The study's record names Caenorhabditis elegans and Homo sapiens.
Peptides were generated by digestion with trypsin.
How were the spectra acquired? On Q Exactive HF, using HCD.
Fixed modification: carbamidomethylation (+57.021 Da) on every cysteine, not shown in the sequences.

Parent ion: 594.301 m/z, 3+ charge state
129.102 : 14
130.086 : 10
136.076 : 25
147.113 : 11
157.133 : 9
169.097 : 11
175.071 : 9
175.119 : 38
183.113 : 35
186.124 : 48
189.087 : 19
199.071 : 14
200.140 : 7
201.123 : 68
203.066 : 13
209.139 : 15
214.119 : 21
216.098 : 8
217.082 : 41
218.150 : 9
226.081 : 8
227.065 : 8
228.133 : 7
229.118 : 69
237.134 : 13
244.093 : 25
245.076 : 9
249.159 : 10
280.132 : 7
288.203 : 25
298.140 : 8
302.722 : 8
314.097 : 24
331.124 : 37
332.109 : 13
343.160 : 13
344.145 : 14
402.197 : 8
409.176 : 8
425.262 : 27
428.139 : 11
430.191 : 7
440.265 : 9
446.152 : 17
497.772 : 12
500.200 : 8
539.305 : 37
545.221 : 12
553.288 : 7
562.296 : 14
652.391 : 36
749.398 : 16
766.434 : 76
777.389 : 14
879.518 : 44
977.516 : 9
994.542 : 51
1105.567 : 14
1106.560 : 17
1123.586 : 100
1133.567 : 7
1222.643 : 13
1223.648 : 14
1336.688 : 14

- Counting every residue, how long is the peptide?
  Number of residues: 15.

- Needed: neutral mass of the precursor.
  Neutral mass: 1779.881 Da; formula: (m/z − 1.00728) × 3.

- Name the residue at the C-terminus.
  Arginine [R].

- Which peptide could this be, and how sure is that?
  1. IDSENVEDINLNHLR (confidence 0.99)

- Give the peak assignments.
  int(DS-CO)	175.071
y1	175.119
int(NV-CO)	186.124
int(SE-CO)	189.087
int(SE-H2O)	199.071
int(IN-CO)	200.140
a2	201.123
int(DS)	203.066
int(NV)	214.119
int(EN-CO)	216.098
int(SE)	217.082
int(EN-H2O)	226.081
int(ED-H2O)	227.065
int(IN)	228.133
b2	229.118
int(EN)	244.093
int(ED)	245.076
y2	288.203
b3-H2O	298.140
int(DSE-H2O)	314.097
int(SEN)	331.124
int(DSE)	332.109
int(ENV)	343.160
int(VED)	344.145
y3	425.262
int(SENV)	430.191
y7(2+)	440.265
int(DSEN)	446.152
y8(2+)	497.772
y4	539.305
y9-H2O(2+)	553.288
y9(2+)	562.296
y5	652.391
y6-NH3	749.398
y6	766.434
y7	879.518
y8-NH3	977.516
y8	994.542
y9-H2O	1105.567
y9-NH3	1106.560
y9	1123.586
y11	1336.688

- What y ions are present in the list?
  y1, y2, y3, y4, y5, y6, y7, y8, y9 and y11.

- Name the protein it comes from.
  p-GlycoProtein related (pgp-6, Q22656, Caenorhabditis elegans), residues 1077 to 1091 (other genes whose proteins hold it: 1).

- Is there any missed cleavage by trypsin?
  It has none.

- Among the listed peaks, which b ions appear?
  b2.